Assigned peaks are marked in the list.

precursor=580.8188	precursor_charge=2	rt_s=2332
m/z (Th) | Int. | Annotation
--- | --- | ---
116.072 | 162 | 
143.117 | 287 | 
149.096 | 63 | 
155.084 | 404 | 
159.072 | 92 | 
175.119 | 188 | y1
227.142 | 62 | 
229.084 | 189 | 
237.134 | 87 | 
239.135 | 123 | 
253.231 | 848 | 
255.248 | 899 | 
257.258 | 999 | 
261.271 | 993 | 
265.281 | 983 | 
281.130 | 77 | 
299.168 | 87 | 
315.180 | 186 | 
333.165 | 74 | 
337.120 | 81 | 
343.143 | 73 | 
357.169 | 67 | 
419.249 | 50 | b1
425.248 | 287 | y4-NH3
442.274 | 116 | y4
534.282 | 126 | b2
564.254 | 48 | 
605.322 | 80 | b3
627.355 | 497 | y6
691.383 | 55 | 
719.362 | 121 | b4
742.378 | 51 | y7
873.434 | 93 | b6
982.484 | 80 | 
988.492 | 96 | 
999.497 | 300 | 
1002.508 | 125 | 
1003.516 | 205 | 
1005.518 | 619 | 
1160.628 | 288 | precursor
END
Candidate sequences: {"(tmtpro)-NDANPGIR": 0.99}
Share of listed intensity explained: 18%
Bond coverage: 6 of 7
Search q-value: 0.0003
Observed mass: 1159.623 Da

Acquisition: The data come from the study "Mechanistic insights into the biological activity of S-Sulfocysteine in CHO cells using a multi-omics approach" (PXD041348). Sample origin: Cricetulus griseus. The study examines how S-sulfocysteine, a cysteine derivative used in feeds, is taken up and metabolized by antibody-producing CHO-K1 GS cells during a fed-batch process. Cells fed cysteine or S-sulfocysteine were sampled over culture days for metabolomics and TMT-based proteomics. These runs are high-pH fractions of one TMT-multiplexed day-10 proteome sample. Recorded for this sample: run type: fraction series; strain: CHO-K1 GS; material: cells; extract: tryptic peptides, high pH reversed-phase fraction; fraction: fraction 1. Protease for the digest: trypsin. The instrument was timsTOF Pro.